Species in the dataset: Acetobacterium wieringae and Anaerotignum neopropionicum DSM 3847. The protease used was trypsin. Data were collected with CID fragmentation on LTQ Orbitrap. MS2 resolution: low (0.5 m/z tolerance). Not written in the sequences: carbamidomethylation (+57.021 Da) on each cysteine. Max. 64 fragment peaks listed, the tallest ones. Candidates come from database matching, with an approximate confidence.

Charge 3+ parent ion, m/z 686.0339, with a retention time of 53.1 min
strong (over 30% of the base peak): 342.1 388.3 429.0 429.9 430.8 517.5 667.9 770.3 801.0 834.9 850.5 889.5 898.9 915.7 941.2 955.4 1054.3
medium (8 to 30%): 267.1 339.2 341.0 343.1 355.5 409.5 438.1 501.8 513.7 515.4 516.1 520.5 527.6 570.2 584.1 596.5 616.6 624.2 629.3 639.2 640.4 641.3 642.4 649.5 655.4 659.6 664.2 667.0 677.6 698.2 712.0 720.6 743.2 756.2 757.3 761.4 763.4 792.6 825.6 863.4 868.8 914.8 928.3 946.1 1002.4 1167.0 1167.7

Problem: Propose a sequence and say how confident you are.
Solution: EAGVVDAGGQGLICIVEGALK
ID confidence: 99%

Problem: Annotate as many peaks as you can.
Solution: {"b4-H2O": 339.2, "y4": 388.3, "y9^2": 501.8, "y5": 517.5, "b7": 642.4, "b14-H2O^2": 655.4, "b14^2": 664.2, "b15-H2O^2": 712.0, "b9": 756.2, "b16^2": 770.3, "y16^2": 801.0, "b17^2": 834.9, "y17^2": 850.5, "b18^2": 863.4, "y8": 889.5, "b19^2": 898.9, "b11": 941.2, "b20^2": 955.4, "y9": 1002.4, "b13": 1167.7}

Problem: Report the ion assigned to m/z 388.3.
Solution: It is y4 at m/z 388.3: the last 4 residues (GALK), charge 1+.

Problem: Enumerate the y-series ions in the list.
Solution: y4, y5, y8, y9, y16 and y17.

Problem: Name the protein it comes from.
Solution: DAK2 domain-containing protein (LNN31_11380, A0ABY6HD25, Acetobacterium wieringae), residues 181 to 201; number of other genes with the same peptide: 2.